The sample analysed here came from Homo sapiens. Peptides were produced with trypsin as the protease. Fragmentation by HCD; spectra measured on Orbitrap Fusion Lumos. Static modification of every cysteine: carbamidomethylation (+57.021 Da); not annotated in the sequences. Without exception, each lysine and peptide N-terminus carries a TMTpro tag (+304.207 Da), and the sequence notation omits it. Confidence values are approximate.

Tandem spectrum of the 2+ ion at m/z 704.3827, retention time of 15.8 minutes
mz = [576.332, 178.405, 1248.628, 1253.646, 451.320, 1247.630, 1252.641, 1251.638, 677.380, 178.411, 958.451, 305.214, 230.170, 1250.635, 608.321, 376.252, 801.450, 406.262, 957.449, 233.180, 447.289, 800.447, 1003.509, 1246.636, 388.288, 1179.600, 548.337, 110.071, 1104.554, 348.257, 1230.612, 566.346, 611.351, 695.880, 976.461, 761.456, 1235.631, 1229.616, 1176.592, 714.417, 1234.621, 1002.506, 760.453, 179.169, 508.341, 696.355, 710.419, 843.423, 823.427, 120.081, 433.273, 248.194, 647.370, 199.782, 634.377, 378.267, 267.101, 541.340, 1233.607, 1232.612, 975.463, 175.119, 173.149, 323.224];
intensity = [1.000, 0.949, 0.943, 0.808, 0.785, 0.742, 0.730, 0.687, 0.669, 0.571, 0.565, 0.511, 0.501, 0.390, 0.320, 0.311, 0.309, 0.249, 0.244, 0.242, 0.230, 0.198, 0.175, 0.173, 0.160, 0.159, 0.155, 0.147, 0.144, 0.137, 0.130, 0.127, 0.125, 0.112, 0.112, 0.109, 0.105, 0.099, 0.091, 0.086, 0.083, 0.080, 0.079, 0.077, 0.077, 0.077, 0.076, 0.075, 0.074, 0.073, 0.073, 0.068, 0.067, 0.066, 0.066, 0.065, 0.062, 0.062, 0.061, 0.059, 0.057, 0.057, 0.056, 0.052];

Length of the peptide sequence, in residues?
A total of 7 residues.

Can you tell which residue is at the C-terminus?
It is lysine (K).

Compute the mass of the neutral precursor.
The m/z less the proton mass (1.00728), all multiplied by 2, is 1406.751 Da.

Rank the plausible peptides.
TSDSFDK (prob. 0.95)

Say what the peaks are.
imm F: 120.081
intact tag: 305.214
a1: 378.267
b1: 406.262
y1: 451.320
y2-H2O: 548.337
y2: 566.346
b3: 608.321
y4: 800.447
b6: 957.449
y6: 1002.506

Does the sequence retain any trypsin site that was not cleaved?
No site was missed.

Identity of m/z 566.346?
m/z 566.346 is labelled y2, which refers to the last 2 residues (DK), charge 1+.

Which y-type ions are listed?
y1, y2, y4 and y6.